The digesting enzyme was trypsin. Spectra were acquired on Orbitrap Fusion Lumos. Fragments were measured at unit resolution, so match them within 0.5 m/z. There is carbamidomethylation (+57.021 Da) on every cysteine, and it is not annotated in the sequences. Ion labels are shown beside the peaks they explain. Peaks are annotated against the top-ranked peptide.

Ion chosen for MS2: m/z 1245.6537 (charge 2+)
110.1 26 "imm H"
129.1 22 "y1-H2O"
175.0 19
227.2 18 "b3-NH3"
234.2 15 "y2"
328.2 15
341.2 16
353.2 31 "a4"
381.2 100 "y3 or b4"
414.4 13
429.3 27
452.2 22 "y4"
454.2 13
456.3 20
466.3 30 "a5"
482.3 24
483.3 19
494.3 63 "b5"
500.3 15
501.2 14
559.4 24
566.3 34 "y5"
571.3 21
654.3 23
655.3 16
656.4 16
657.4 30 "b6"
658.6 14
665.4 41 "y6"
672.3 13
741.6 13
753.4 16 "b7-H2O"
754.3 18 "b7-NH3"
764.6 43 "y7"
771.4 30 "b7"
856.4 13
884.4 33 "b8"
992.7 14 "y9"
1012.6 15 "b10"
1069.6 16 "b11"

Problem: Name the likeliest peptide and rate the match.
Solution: SGVHIYNLGAGVGSSVLDVVNAFSK (prob. 99%)

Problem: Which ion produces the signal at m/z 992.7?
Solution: m/z 992.7 corresponds to y9, i.e. the last 9 residues (LDVVNAFSK), charge 1+.

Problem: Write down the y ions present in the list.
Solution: y2, y4, y5, y6, y7 and y9.

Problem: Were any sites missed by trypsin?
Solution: No.

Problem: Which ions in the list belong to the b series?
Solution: b5, b6, b7, b8, b10 and b11.